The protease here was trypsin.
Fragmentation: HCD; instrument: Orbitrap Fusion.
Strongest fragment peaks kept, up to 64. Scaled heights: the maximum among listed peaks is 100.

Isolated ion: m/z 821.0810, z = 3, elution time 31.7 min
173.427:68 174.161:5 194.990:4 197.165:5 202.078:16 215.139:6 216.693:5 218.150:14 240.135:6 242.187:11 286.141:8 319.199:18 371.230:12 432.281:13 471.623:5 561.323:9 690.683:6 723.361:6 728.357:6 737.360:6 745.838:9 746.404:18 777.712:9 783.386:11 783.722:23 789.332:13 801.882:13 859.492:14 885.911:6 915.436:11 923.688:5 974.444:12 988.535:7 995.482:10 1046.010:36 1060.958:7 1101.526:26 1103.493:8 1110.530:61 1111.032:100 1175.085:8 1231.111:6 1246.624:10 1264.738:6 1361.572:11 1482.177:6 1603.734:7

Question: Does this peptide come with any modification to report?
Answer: No modification to report.

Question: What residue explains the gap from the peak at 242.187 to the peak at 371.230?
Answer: For a gap of 129.043, the match is glutamate (E), with residue mass 129.043.

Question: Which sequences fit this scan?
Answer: LKETTERLEDEEEINAELTAK
Estimated probability: 99%

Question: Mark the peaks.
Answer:
215.139: internal LT
218.150: y2
242.187: b2
319.199: y3
371.230: b3
432.281: y4
561.323: y5
728.357: b12-H2O++
737.360: b12++
745.838: y13++
746.404: y7
783.386: y20+++
783.722: y20+++ isotope
801.882: b13++
859.492: y8
915.436: b15++
988.535: y9
995.482: y17++
1046.010: y18++
1101.526: y19-H2O++
1110.530: y19++
1111.032: y19++ isotope
1246.624: y11